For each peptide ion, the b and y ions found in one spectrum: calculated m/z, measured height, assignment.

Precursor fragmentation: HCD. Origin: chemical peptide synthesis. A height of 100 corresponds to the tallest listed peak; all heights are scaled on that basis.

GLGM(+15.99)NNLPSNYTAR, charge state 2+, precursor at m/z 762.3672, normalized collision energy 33
mz:171.113 | relInt:3 | label:b2
mz:175.119 | relInt:13 | label:y1
mz:228.134 | relInt:8 | label:b3
mz:246.156 | relInt:3 | label:y2
mz:347.204 | relInt:5 | label:y3
mz:375.170 | relInt:4 | label:b4
mz:489.213 | relInt:1 | label:b5
mz:510.267 | relInt:4 | label:y4
mz:624.310 | relInt:2 | label:y5
mz:711.342 | relInt:12 | label:y6
mz:716.340 | relInt:9 | label:b7
mz:808.395 | relInt:100 | label:y7
mz:921.479 | relInt:18 | label:y8
mz:1035.522 | relInt:10 | label:y9
mz:1149.565 | relInt:12 | label:y10
mz:1353.622 | relInt:2 | label:y12

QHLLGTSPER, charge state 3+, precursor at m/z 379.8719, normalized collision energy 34
mz:175.119 | relInt:100 | label:y1
mz:201.111 | relInt:31 | label:y3^2+
mz:244.627 | relInt:3 | label:y4^2+
mz:266.125 | relInt:25 | label:b2
mz:304.162 | relInt:29 | label:y2
mz:379.209 | relInt:30 | label:b3
mz:401.214 | relInt:89 | label:y3
mz:488.246 | relInt:26 | label:y4
mz:492.293 | relInt:1 | label:b4
mz:549.314 | relInt:3 | label:b5
mz:646.315 | relInt:5 | label:y6
mz:650.362 | relInt:2 | label:b6
mz:759.400 | relInt:1 | label:y7

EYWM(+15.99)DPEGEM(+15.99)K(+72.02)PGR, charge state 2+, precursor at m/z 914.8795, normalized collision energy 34
mz:175.119 | relInt:30 | label:y1
mz:232.140 | relInt:8 | label:y2
mz:293.113 | relInt:22 | label:b2
mz:329.193 | relInt:84 | label:y3
mz:479.193 | relInt:12 | label:b3
mz:529.309 | relInt:21 | label:y4
mz:544.756 | relInt:15 | label:y9^2+
mz:626.228 | relInt:4 | label:b4
mz:676.345 | relInt:11 | label:y5
mz:805.387 | relInt:5 | label:y6
mz:862.409 | relInt:30 | label:y7
mz:991.451 | relInt:9 | label:y8
mz:1088.504 | relInt:100 | label:y9
mz:1203.531 | relInt:34 | label:y10
mz:1350.566 | relInt:8 | label:y11

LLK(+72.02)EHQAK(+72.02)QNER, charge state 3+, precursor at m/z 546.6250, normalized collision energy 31
mz:175.119 | relInt:10 | label:y1
mz:209.606 | relInt:1 | label:y3^2+
mz:227.175 | relInt:13 | label:b2
mz:304.162 | relInt:2 | label:y2
mz:347.200 | relInt:1 | label:b5^2+
mz:373.693 | relInt:1 | label:y5^2+
mz:409.212 | relInt:1 | label:y6^2+
mz:411.229 | relInt:3 | label:b6^2+
mz:418.204 | relInt:8 | label:y3
mz:427.292 | relInt:4 | label:b3
mz:446.748 | relInt:1 | label:b7^2+
mz:473.241 | relInt:2 | label:y7^2+
mz:541.771 | relInt:22 | label:y8^2+
mz:546.263 | relInt:52 | label:y4
mz:556.334 | relInt:1 | label:b4
mz:606.292 | relInt:10 | label:y9^2+
mz:667.857 | relInt:1 | label:b10^2+
mz:693.393 | relInt:3 | label:b5
mz:706.350 | relInt:100 | label:y10^2+
mz:732.378 | relInt:1 | label:b11^2+
mz:746.379 | relInt:14 | label:y5
mz:762.892 | relInt:58 | label:y11^2+
mz:817.416 | relInt:21 | label:y6
mz:821.452 | relInt:1 | label:b6
mz:892.489 | relInt:1 | label:b7
mz:945.475 | relInt:16 | label:y7
mz:1082.534 | relInt:7 | label:y8
mz:1092.605 | relInt:1 | label:b8
mz:1211.576 | relInt:5 | label:y9

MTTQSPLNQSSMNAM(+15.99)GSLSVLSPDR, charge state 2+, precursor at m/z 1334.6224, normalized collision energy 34
mz:175.119 | relInt:70 | label:y1
mz:233.095 | relInt:17 | label:b2
mz:387.199 | relInt:85 | label:y3
mz:474.231 | relInt:100 | label:y4
mz:549.234 | relInt:22 | label:b5
mz:587.315 | relInt:66 | label:y5
mz:686.383 | relInt:34 | label:y6
mz:773.415 | relInt:44 | label:y7
mz:873.413 | relInt:11 | label:b8
mz:886.499 | relInt:17 | label:y8
mz:973.531 | relInt:9 | label:y9
mz:1030.553 | relInt:52 | label:y10
mz:1248.625 | relInt:13 | label:y12
mz:1362.668 | relInt:22 | label:y13
mz:1493.709 | relInt:11 | label:y14
mz:1580.741 | relInt:14 | label:y15
mz:1667.773 | relInt:18 | label:y16

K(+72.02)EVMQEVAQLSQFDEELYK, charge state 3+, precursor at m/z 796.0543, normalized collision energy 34
mz:147.113 | relInt:25 | label:y1
mz:310.176 | relInt:42 | label:y2
mz:330.166 | relInt:33 | label:b2
mz:341.176 | relInt:8 | label:y5^2+
mz:344.670 | relInt:6 | label:b5^2+
mz:409.192 | relInt:20 | label:b6^2+
mz:423.260 | relInt:20 | label:y3
mz:429.234 | relInt:54 | label:b3
mz:458.726 | relInt:21 | label:b7^2+
mz:494.244 | relInt:9 | label:b8^2+
mz:552.303 | relInt:18 | label:y4
mz:558.274 | relInt:4 | label:b9^2+
mz:560.275 | relInt:22 | label:b4
mz:681.345 | relInt:20 | label:y5
mz:688.333 | relInt:33 | label:b5
mz:817.376 | relInt:100 | label:b6
mz:916.444 | relInt:28 | label:b7
mz:943.441 | relInt:58 | label:y7
mz:987.482 | relInt:15 | label:b8
mz:1071.499 | relInt:21 | label:y8
mz:1115.540 | relInt:10 | label:b9
mz:1158.531 | relInt:79 | label:y9
mz:1271.615 | relInt:25 | label:y10
mz:1399.674 | relInt:7 | label:y11
mz:1470.711 | relInt:10 | label:y12